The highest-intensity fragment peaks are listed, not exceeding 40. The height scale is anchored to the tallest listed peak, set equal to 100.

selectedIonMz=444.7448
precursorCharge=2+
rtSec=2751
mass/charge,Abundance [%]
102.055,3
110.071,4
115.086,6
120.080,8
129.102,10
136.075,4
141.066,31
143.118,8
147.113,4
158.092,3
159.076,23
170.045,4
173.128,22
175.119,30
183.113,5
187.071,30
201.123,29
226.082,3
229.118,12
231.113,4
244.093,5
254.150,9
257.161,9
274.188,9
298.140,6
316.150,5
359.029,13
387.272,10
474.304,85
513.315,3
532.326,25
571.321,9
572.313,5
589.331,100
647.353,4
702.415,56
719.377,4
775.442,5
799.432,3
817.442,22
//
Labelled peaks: y_5 = 589.331, y_4 = 474.304, y_6 = 702.415, b_2 = 187.071, y_1 = 175.119, int SL = 201.123, a_2 = 159.076, int SL-CO = 173.128, y_7 = 817.442, int DL = 229.118, y_3 = 387.272, y_2-NH3 = 257.161, y_2 = 274.188, y_5-H2O = 571.321, int LDS-H2O = 298.140, int LDS = 316.150, int SL-H2O = 183.113, y_1-NH3 = 158.092, y_7-H2O = 799.432
Interpretation: ADLDSLVR
Certainty: near certain
Close rivals: none in contention
Mods: none; Theoretical neutral mass: 887.4712 Da; Matched intensity: 74%; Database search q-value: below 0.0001; Organism: Zalophus californianus; Precursor neutral mass: 887.475 Da; Order taken from the database: none

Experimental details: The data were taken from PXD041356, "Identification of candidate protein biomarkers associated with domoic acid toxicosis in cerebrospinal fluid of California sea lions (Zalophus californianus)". The sample analysed here came from Zalophus californianus. Experimental condition: material: cerebrospinal fluid; setting: stranded animals in rehabilitation, collected post-mortem. Digest: trypsin. The data come from Orbitrap Fusion Lumos.